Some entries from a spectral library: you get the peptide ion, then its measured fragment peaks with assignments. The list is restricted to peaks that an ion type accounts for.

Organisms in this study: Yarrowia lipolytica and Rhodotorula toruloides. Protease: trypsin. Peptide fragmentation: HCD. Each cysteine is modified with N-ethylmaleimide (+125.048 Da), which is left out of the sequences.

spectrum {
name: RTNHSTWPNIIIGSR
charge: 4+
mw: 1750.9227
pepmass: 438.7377
#peak_mz,RelativeIntensity,Annotation
110.071,47,immonium H
158.092,56,y1-NH3
159.091,87,immonium W
175.119,140,y1
184.108,35,int. PN-CO
212.103,294,int. PN
245.125,33,y2-NH3
302.146,81,y3-NH3
319.173,337,y3
340.168,71,b6-H2O 2+
349.174,39,b6 2+
365.509,38,b9 3+
415.229,53,y4-NH3
432.257,999,y4
433.207,145,b7-H2O 2+
442.212,220,b7 2+
490.736,31,b8 2+
509.257,31,b4
539.246,32,b9-NH3 2+
545.342,322,y5
547.760,887,b9 2+
595.794,43,b10-NH3 2+
604.301,260,b10 2+
658.420,50,y6
679.330,43,b6-H2O
697.337,150,b6
855.420,60,a7
883.416,394,b7
1094.510,72,b9
}
Confidence: 99%

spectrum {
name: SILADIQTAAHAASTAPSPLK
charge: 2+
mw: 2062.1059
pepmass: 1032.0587
#peak_mz,RelativeIntensity,Annotation
201.124,195,b2
300.157,276,int. LAD
314.207,283,b3
357.250,275,y3
472.274,143,a5
482.260,267,b5-H2O
500.272,484,b5
541.336,659,y5
612.370,259,y6
725.881,160,y15 2+
782.426,527,y16 2+
800.451,409,y8
839.941,310,y17 2+
871.488,209,y9
875.460,352,y18 2+
932.003,461,y19 2+
942.523,346,y10
1023.046,597,p-H2O 2+
1079.580,800,y11
1121.584,203,b11
1150.618,582,y12
1192.642,182,b12
1221.649,732,y13
1263.666,248,b13
1322.701,999,y14
1433.739,269,b15-H2O
1450.762,726,y15
1522.784,333,b16
1563.846,192,y16
}
Confidence: 99%